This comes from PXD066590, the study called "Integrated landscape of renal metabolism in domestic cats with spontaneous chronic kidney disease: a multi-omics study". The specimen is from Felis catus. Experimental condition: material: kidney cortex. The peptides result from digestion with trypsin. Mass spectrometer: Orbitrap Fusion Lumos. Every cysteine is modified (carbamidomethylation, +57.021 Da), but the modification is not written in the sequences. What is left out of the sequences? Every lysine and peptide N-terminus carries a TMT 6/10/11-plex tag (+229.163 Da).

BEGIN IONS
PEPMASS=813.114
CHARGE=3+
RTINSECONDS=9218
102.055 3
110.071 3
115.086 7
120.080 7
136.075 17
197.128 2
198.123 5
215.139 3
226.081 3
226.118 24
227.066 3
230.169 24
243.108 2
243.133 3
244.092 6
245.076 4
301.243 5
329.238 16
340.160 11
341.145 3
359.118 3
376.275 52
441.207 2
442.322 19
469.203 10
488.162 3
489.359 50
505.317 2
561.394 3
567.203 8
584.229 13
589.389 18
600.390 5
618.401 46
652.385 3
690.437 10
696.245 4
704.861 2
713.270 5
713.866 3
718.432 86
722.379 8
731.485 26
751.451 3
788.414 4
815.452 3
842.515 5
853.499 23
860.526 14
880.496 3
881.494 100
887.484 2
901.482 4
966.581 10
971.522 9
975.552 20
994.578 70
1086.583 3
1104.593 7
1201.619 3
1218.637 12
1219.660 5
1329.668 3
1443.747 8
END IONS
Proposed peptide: VLFEYLPQNEDELELK - 0.99
Elemental formula: C107[13C]8H179N21[15N]2O34; Share of listed intensity explained: 92%; Backbone bonds with an ion: 14 of 15; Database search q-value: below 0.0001; Protein: CD2 associated protein (CD2AP, A0ABI7XTI8); Observed mass: 2436.320 Da
Annotation:
* 102.055 = Imm-E
* 120.080 = Imm-F
* 136.075 = Imm-Y
* 198.123 = PQ-CO internal
* 215.139 = EL-CO internal
* 226.081 = NE-H2O internal
* 226.118 = PQ internal
* 227.066 = ED-H2O internal
* 230.169 = whole tag
* 243.108 = QN internal
* 243.133 = EL internal
* 244.092 = NE internal
* 245.076 = ED internal
* 301.243 = a1
* 329.238 = b1
* 340.160 = PQN internal
* 359.118 = NED internal
* 376.275 = y1
* 442.322 = b2
* 469.203 = PQNE internal
* 488.162 = NEDE internal
* 489.359 = y2
* 561.394 = a3
* 584.229 = PQNED internal
* 589.389 = b3
* 600.390 = y3-H2O
* 618.401 = y3
* 690.437 = a4
* 713.270 = PQNEDE internal
* 713.866 = y10-NH3^2+
* 718.432 = b4
* 722.379 = y10^2+
* 731.485 = y4
* 842.515 = y5-H2O
* 853.499 = a5
* 860.526 = y5
* 881.494 = b5
* 966.581 = a6
* 975.552 = y6
* 994.578 = b6
* 1086.583 = y7-H2O
* 1104.593 = y7
* 1201.619 = y8-NH3
* 1218.637 = y8
* 1329.668 = y9-NH3
* 1443.747 = y10